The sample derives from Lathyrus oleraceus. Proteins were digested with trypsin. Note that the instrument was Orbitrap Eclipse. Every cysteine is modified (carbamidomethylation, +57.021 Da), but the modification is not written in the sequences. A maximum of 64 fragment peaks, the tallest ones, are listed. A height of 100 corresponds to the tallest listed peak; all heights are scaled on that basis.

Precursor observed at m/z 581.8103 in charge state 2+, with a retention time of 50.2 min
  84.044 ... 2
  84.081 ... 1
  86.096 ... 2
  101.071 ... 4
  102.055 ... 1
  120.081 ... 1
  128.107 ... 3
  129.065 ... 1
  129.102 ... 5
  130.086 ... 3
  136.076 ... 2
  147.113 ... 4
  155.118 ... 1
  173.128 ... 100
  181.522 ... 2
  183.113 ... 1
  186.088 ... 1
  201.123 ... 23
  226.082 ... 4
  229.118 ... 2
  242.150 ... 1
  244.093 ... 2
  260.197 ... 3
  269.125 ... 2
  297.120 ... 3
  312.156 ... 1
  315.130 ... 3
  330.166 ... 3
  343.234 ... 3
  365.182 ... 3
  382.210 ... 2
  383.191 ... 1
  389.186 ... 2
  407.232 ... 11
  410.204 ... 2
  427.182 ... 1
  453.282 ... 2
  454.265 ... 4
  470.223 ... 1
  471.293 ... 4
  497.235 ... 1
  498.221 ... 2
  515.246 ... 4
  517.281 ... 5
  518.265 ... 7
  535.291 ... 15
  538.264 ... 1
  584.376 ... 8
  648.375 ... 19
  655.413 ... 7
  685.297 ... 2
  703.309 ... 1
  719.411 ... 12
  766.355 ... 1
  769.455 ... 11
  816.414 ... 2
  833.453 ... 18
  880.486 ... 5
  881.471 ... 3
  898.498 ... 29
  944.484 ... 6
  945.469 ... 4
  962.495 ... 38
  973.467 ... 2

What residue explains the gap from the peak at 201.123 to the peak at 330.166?
The gap comes to 129.043. The residue that fits is glutamate (E), residue mass 129.043.

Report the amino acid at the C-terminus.
Lysine, written K.

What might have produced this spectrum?
TVENALQM(ox)LK, almost certain, 99%

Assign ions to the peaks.
147.113 y1
260.197 y2
407.232 y3
535.291 y4
648.375 y5
719.411 y6
833.453 y7
962.495 y8
201.123 b2
330.166 b3
515.246 b5
129.102 y1-H2O
130.086 y1-NH3
343.234 y3-CH4SO
471.293 y4-CH4SO
517.281 y4-H2O
518.265 y4-NH3
584.376 y5-CH4SO
655.413 y6-CH4SO
769.455 y7-CH4SO
898.498 y8-CH4SO
944.484 y8-H2O
945.469 y8-NH3
183.113 b2-H2O
312.156 b3-H2O
427.182 b4-NH3
497.235 b5-H2O
498.221 b5-NH3
173.128 a2
186.088 int NA
226.082 int EN-H2O
229.118 int VE
242.150 int LQ
244.093 int EN
297.120 int ENA-H2O
315.130 int ENA
389.186 int LQM(ox)
84.044 immonium E-H2O
84.081 immonium K-NH3
86.096 immonium L/I
101.071 immonium Q
102.055 immonium E

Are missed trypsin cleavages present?
The peptide contains none.